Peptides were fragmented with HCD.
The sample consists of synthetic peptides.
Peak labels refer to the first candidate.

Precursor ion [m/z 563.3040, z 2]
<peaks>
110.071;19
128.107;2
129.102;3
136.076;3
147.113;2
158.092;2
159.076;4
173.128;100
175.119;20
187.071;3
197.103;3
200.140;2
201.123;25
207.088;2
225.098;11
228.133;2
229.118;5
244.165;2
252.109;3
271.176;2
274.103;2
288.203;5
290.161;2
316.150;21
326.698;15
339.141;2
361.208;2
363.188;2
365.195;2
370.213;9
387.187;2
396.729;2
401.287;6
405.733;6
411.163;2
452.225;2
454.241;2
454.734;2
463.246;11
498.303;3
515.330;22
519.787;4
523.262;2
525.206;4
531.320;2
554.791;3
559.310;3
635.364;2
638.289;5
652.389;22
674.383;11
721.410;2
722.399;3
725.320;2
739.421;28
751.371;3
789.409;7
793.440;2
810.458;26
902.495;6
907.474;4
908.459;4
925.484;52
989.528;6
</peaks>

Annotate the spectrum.
173.128 a2 | 925.484 y8 | 739.421 y6 | 810.458 y7 | 201.123 b2 | 515.330 y4 | 652.389 y5 | 316.150 b3 | 175.119 y1 | 110.071 imm(H) | 326.698 y5^2 | 463.246 y8^2 | 225.098 internal SH | 370.213 y6^2 | 401.287 y3 | 405.733 y7^2 | 288.203 y2 | 229.118 internal LD | 908.459 y8-17 | 159.076 internal AS | 519.787 y9^2 | 907.474 y8-18 | 187.071 internal DA | 554.791 parent-17^2 | 498.303 y4-17 | 252.109 internal HN | 722.399 y6-17 | 197.103 internal SH-28 | 452.225 internal SHNL | 635.364 y5-17 | 339.141 internal SHN | 721.410 y6-18 | 411.163 internal DASH | 158.092 y1-17 | 725.320 b7 | 454.734 y8-17^2 | 200.140 internal NL-28 | 454.241 y8-18^2 | 387.187 b4 | 274.103 internal DAS | 228.133 internal NL | 396.729 y7-18^2 | 271.176 y2-17 | 207.088 internal SH-18 | 361.208 y6-18^2 | 365.195 internal HNL

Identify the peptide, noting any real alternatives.
SLDASHNLLR
Match confidence: 99%
Next best: -